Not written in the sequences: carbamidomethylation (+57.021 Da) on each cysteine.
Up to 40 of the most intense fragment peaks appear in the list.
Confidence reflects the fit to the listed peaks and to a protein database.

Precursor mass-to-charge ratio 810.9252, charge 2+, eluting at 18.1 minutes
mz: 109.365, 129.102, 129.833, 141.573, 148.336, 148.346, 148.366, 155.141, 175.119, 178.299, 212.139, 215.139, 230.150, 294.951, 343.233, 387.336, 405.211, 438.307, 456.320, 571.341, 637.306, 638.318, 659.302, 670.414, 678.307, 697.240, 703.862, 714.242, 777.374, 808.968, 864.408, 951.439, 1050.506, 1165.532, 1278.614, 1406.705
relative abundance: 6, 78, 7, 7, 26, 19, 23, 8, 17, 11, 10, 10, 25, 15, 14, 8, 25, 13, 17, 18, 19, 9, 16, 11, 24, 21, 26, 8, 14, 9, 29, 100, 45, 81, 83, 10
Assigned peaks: y(1) at 175.119, y(3) at 405.211, y(6) at 678.307, y(7) at 777.374, y(8) at 864.408, y(9) at 951.439, y(10) at 1050.506, y(11) at 1165.532, y(12) at 1278.614, y(13) at 1406.705, y(13)++ at 703.862, b(2) at 215.139, b(3) at 343.233, b(4) at 456.320, b(5) at 571.341, b(6) at 670.414, b(4)-H2O at 438.307, internal-TK-H2O at 212.139, internal-TK at 230.150
Top candidate: ITKLDVSSVASDTER, 99%
Mods: none; Theoretical neutral mass: 1619.8366 Da; Share of listed intensity explained: 66%; Cleavages seen: 10 of 14; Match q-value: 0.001; Source protein: Lipopolysaccharide-responsive and beige-like anchor protein (Lrba, Q9ESE1); Position in protein: 1238-1252

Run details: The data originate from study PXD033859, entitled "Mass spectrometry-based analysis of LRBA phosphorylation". organism=Mus musculus. Sample conditions: strain: HEK293T; extract: trypsin digest. Enzyme: trypsin. Instrument | Orbitrap Fusion Lumos.